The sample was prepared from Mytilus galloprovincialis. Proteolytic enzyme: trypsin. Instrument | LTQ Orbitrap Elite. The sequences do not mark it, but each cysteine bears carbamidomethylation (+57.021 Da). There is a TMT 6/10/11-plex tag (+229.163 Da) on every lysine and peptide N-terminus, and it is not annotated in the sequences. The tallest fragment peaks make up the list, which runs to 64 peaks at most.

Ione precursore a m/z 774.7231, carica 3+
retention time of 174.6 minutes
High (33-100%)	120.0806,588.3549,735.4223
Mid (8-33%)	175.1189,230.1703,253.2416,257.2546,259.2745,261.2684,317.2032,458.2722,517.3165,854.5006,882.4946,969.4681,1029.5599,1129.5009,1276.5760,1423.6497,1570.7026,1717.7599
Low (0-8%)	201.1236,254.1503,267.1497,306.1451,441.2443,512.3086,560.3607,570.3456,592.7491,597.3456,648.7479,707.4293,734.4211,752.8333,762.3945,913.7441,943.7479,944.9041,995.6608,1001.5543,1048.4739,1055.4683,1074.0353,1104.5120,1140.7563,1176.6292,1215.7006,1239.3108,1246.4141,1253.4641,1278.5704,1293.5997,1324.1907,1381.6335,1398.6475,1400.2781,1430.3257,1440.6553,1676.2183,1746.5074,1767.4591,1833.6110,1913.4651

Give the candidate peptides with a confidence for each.
- SLSAFFFFCNEERPSVR (high, 99%)

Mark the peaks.
175.1189 y1, 458.2722 y4, 1293.5997 y10, 1440.6553 y11, 317.2032 b1, 517.3165 b3, 588.3549 b4, 735.4223 b5, 882.4946 b6, 1029.5599 b7, 1176.6292 b8, 441.2443 y4-NH3, 597.3456 y5-NH3, 969.4681 y8-NH3, 1129.5009 y9-NH3, 1276.5760 y10-NH3, 1423.6497 y11-NH3, 1570.7026 y12-NH3, 570.3456 b4-H2O, 560.3607 a4, 707.4293 a5, 854.5006 a6, 201.1236 internal-LS, 306.1451 internal-SAF, 120.0806 imm(F), 230.1703 whole tag

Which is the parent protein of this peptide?
High mobility group protein B1 (MGAL_10B077304, A0A8B6H1K1), residues 100 to 116.

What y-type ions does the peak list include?
y1, y4, y10 and y11.

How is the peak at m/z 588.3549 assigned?
m/z 588.3549 corresponds to b4, i.e. the first 4 residues (SLSA), charge 1+.

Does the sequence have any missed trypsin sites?
None.